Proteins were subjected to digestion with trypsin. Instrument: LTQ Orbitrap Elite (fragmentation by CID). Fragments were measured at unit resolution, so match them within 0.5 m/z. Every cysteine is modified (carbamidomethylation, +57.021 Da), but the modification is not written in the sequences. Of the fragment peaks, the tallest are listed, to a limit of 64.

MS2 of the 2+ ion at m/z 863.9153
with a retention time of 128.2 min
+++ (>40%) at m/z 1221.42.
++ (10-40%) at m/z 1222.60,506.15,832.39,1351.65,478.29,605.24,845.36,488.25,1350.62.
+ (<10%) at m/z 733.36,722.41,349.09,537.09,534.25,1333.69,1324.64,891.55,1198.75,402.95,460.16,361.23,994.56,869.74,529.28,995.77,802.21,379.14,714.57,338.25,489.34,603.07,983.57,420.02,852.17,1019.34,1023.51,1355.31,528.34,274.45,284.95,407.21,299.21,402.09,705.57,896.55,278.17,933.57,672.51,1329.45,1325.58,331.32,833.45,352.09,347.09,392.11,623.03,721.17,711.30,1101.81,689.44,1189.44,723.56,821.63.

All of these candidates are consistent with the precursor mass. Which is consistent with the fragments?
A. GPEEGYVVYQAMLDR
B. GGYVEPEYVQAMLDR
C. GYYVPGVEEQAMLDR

B: GGYVEPEYVQAMLDR. A count of matched b and y ions gives 9 for A, 13 for B and 8 for C.

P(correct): 0.99
Interpreted peaks: 1221.42 [y10], 1222.60 [y10 isotope], 506.15 [b5], 832.39 [y7], 478.29 [a5], 605.24 [y5], 488.25 [b5-H2O], 1350.62 [y11], 733.36 [y6], 349.09 [a4], 534.25 [y4], 1324.64 [b12], 994.56 [b9], 278.17 [b3], 1325.58 [b12 isotope], 833.45 [y7 isotope]